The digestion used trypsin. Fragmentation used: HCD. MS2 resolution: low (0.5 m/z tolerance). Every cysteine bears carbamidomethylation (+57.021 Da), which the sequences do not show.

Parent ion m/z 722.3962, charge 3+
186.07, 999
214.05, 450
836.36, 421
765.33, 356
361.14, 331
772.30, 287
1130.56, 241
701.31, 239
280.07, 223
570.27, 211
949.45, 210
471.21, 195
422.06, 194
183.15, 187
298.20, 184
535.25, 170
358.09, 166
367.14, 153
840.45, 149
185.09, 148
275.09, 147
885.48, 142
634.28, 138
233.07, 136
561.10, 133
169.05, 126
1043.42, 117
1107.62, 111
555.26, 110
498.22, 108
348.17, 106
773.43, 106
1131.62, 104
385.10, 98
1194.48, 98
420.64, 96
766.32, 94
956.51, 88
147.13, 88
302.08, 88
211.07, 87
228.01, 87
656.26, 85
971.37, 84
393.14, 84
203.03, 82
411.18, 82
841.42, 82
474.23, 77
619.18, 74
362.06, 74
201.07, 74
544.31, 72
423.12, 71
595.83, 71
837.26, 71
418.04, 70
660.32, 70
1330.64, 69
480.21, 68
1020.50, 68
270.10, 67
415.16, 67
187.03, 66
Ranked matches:
1) NVFISPLSISSALAMVLM[Oxidation]GAK - tentative
2) NVFISPLSLSSALAMVLM[Oxidation]GAK - tentative
The I/L forms fit the peaks equally well.
Observed mass: 2164.167 Da
Ions assigned under the best match:
* 147.13 = y1
* 275.09 = y3
* 422.06 = y4
* 535.25 = y5
* 634.28 = y6
* 765.33 = y7
* 836.36 = y8
* 949.45 = y9
* 1020.50 = y10
* 1107.62 = y11
* 1194.48 = y12
* 214.05 = b2
* 361.14 = b3
* 474.23 = b4
* 561.10 = b5
* 971.37 = b9
* 701.31 = b14++
* 201.07 = y2-NH3
* 544.31 = b5-NH3
* 840.45 = b8-H2O
* 656.26 = b13-H2O++
* 186.07 = a2
* 362.06 = b3 isotope
* 423.12 = y4 isotope
* 837.26 = y8 isotope